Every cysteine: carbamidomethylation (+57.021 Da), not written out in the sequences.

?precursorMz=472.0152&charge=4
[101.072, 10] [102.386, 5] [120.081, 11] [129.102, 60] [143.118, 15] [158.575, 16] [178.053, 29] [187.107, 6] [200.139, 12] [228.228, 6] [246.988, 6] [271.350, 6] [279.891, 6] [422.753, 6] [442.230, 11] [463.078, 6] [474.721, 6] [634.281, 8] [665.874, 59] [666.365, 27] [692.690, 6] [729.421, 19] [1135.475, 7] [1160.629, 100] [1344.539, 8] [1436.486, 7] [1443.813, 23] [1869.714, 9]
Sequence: AGVDVLGISTDKPEKLSR, probability 60% / other, probability 40%
Labelled peaks:
101.072 → a2
200.139 → a3
442.230 → b5
665.874 → y12^2
729.421 → y6
1160.629 → y10
1443.813 → y13

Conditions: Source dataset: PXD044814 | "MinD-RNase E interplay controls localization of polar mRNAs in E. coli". Derived from Escherichia coli. Protease used: trypsin. Which instrument? Q Exactive Plus. Multiply charged fragments may be listed at their singly charged m/z, since the data were charge-deconvoluted.